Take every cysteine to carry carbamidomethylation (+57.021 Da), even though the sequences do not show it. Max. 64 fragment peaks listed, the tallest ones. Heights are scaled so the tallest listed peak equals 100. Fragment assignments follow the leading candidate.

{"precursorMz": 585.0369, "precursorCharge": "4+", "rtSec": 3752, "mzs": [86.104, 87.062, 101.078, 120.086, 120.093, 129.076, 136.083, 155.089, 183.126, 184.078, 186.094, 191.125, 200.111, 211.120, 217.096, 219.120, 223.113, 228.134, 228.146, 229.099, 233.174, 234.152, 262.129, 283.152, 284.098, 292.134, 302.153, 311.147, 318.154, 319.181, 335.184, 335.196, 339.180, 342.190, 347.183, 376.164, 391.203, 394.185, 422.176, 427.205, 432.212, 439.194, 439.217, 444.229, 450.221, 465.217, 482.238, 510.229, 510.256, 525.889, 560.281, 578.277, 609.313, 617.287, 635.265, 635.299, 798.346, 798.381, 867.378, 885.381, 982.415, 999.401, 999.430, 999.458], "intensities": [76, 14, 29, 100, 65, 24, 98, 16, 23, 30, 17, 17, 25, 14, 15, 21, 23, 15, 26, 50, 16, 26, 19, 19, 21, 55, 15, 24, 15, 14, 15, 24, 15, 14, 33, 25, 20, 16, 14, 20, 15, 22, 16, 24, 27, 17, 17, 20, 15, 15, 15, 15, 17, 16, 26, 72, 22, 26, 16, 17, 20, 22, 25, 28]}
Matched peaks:
* 200.111 = b_3+
* 217.096 = y_4-NH3++
* 234.152 = y_2+
* 318.154 = y_6++
* 319.181 = a_4+
* 335.196 = y_3+
* 347.183 = b_4+
* 376.164 = internal NNF
* 391.203 = internal YQV
* 432.212 = y_4-H2O+
* 439.194 = internal FYQ
* 450.221 = y_4+
* 482.238 = a_5+
* 510.229 = b_5+
* 560.281 = y_5-H2O+
* 578.277 = y_5+
* 617.287 = y_6-H2O+
* 635.299 = y_6+
* 798.346 = y_7+
* 867.378 = y_8-H2O+
* 885.381 = y_8+
* 982.415 = y_9-NH3+
* 999.430 = y_9+
Best candidate: GAAFYQVINNFINSYGQDTSK - almost certain, 99%
Chemical formula: C105H153N27O34
Calculated monoisotopic mass: 2336.1073 Da
Matched intensity: 31%
Bond coverage: 11 of 20
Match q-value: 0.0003
Precursor neutral mass: 2336.118 Da

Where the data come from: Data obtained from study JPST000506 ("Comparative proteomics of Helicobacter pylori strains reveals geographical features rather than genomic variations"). Sample conditions: organism: Helicobacter pylori. Cleavage enzyme: trypsin.